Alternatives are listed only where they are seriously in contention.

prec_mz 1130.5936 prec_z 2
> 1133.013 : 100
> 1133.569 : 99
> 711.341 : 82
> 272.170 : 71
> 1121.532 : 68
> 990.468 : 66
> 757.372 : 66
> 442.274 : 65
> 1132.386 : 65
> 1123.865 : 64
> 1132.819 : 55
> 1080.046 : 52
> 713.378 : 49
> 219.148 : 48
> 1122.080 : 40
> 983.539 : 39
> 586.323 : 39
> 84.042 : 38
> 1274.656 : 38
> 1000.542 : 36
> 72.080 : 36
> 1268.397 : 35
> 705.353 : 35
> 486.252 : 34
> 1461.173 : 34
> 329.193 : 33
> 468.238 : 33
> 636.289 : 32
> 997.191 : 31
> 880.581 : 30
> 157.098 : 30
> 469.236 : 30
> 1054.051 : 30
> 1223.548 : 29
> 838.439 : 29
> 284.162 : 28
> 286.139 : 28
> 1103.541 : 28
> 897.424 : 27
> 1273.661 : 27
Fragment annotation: y2 (272.17); b8 (757.37); y4 (442.27); p-NH3++ (1122.08); immonium V (72.08); b5 (486.25); y3 (329.19); b5-H2O (468.24); b2 (157.10); y16++ (838.44); b3 (286.14)
Ranked matches: {"VGESLVGDGNEVAHIDLIIGPR": "90%"}
Mods: none
Elemental formula: C98H162N28O33
Error: -5.9 ppm
Matched intensity: 26%
Bond coverage: 8 of 21
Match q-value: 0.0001
Neutral mass: 2259.173 Da
Residues the ladder does not order: V1-G2, S4-L5, G7-D8, G9-I18, P21-R22

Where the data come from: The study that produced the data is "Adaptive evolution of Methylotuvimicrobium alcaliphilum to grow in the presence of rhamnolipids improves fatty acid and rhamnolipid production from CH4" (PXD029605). Sample from Methylotuvimicrobium alcaliphilum 20Z. The sample: material: cells; medium: Pi medium with methane. Digestion protease: trypsin. The mass spectrometer used for acquisition was 6550 iFunnel Q-TOF LC/MS.